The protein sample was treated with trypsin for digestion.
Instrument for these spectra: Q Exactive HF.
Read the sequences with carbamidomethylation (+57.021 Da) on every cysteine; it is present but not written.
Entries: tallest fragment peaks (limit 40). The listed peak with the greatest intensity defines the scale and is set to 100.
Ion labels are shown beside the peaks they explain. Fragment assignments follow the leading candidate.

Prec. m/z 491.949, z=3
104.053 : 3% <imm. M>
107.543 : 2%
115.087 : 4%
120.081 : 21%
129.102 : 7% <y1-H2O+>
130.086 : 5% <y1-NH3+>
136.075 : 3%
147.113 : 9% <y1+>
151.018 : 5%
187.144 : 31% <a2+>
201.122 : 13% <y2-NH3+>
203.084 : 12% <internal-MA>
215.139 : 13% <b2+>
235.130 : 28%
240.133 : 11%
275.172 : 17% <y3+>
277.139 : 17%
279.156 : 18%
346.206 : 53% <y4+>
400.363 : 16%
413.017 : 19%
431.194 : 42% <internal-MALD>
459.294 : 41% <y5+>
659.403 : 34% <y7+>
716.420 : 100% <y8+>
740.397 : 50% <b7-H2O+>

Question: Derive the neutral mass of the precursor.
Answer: Multiplying (m/z − 1.00728) by 3 gives a neutral mass of 1472.825 Da.

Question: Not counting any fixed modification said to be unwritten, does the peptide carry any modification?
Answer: No, none to report.

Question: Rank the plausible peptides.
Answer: TLMALDLGSLIAGAK
Match probability: 0.99

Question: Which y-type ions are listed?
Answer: y1, y3, y4, y5, y7 and y8.